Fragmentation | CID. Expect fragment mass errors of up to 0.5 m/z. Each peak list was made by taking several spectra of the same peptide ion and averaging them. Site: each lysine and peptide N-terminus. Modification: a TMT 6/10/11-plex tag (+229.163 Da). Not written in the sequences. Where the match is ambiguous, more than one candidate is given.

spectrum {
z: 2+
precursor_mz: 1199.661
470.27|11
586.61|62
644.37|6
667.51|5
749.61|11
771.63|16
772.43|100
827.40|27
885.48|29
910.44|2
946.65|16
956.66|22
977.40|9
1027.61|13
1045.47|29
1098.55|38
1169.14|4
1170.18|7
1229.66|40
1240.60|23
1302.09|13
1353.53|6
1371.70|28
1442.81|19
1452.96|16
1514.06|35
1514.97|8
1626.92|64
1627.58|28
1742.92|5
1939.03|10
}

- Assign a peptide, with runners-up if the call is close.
  DQLADIAAAAALVSSQALDAVR (confident, 99%)

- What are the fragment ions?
  644.37 = y6, 772.43 = y7 or b5, 885.48 = b6, 946.65 = y9, 956.66 = b7, 1027.61 = b8, 1045.47 = y10, 1098.55 = b9, 1229.66 = y12, 1240.60 = b11, 1371.70 = y14, 1442.81 = y15, 1452.96 = b13, 1514.06 = y16, 1514.97 = y16 isotope, 1626.92 = y17, 1939.03 = b18

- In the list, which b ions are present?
  b6, b7, b8, b9, b11, b13 and b18.